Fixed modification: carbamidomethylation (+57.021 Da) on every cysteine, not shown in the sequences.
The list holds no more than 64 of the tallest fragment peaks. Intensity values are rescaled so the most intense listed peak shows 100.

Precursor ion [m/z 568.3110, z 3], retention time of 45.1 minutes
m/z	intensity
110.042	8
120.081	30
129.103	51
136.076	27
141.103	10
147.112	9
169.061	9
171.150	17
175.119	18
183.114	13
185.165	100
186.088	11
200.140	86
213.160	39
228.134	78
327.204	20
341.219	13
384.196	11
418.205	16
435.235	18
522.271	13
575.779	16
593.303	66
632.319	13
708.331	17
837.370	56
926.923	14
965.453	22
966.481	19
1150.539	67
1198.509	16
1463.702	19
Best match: VINLLGQKEDASPYR
Conf.: near certain, 99%
Not ruled out: -
PTMs: none
Formula: C75H123N21O24
Mass error: +3.6 ppm
Matched intensity: 75%
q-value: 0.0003
Protein match: IPT/TIG domain-containing protein (HMPREF9195_01862, A0AA87TFZ8)
Position in protein: 109-123
Matched peaks: 136.076 imm. Y, 175.119 y1, 185.165 a2, 186.088 internal-GQ, 200.140 internal-IN-28, 213.160 b2, 228.134 internal-IN, 327.204 b3, 341.219 internal-INL, 418.205 y3-17, 435.235 y3, 522.271 y4, 575.779 y10^2, 593.303 y5, 632.319 y11^2, 708.331 y6, 837.370 y7, 965.453 y8, 1150.539 y10

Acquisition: Recorded for this sample: material: cell pellet. Proteolytic enzyme: trypsin. Data acquired on Q Exactive.